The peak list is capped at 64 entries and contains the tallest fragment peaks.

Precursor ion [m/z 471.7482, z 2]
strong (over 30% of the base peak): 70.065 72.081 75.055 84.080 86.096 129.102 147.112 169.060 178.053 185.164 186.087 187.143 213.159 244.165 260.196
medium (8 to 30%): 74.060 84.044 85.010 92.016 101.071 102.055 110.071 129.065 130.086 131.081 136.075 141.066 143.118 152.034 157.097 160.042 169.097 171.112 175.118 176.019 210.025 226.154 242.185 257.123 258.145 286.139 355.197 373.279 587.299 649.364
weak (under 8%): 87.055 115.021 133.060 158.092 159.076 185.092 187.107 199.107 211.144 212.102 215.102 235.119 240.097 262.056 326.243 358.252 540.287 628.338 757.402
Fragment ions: 70.065 P immonium, 72.081 V immonium, 84.044 E-18 immonium, 84.080 K-17 immonium, 101.071 Q immonium, 102.055 E immonium, 129.102 y1-18, 130.086 y1-17, 147.112 y1, 158.092 a2, 169.060 b2-17, 186.087 b2, 226.154 y2-18, 240.097 b3-17, 244.165 y2, 257.123 b3, 286.139 AVD internal, 355.197 y3-18, 587.299 y5, 757.402 y7
Peptide candidates:
1) GQAVDVEPK: 99%
Modified residues: none; Formula: C40H67N11O15; Calculated monoisotopic mass: 941.4818 Da; Precursor error: +0.0 ppm; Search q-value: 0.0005; Taxon: Mus musculus

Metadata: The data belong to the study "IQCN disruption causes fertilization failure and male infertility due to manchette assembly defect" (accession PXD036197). Organism of origin: Mus musculus. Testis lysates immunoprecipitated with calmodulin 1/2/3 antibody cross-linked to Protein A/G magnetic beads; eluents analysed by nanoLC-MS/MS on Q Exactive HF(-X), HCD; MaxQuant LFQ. Experimental condition: strain: C57BL/6J; material: testis; time: 8 weeks of age; extract: calmodulin immunoprecipitation eluate. Digestion: trypsin. The instrument used was Q Exactive HF. Peaks come from MaxQuant's processed lists, in which most multiply charged fragments are given as 1+.